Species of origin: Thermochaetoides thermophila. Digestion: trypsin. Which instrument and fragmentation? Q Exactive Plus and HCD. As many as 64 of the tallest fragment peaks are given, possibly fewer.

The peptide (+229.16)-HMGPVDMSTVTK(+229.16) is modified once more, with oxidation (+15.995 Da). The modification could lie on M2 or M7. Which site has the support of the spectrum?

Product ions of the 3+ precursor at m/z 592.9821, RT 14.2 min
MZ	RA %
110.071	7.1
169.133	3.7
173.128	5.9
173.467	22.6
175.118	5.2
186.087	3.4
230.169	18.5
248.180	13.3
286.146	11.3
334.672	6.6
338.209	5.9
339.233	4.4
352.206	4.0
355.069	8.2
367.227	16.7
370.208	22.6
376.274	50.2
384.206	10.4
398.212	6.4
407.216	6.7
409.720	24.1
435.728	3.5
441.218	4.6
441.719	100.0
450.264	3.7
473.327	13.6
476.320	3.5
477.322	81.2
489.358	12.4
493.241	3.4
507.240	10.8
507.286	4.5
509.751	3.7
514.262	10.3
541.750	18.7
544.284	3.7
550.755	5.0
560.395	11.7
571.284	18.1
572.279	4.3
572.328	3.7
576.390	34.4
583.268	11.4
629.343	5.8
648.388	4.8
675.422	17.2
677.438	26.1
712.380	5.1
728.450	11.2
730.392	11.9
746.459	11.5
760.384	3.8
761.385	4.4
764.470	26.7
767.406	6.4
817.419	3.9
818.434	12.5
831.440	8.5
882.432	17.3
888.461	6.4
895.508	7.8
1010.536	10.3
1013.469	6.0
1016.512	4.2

The modification lies on M2, hence (+229.16)-HM(+15.99)GPVDMSTVTK(+229.16). Placement on M2 fits b6++ at 441.719, b3+ at 571.284 and b6+ at 882.432; placement on M7 does not.

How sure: 99%
Interpreted peaks: 376.274: y1+ | 477.322: y2+ | 576.390: y3+ | 677.438: y4+ | 764.470: y5+ | 895.508: y6+ | 1010.536: y7+ | 367.227: b1+ | 514.262: b2+ | 571.284: b3+ | 286.146: b3++ | 334.672: b4++ | 767.406: b5+ | 384.206: b5++ | 882.432: b6+ | 441.719: b6++ | 1013.469: b7+ | 507.240: b7++ | 550.755: b8++ | 746.459: y5-H2O+ | 450.264: b2-CH4SO+ | 507.286: b3-CH4SO+ | 818.434: b6-CH4SO+ | 541.750: b8-H2O++ | 339.233: a1+ | 110.071: Imm-H | 230.169: intact tag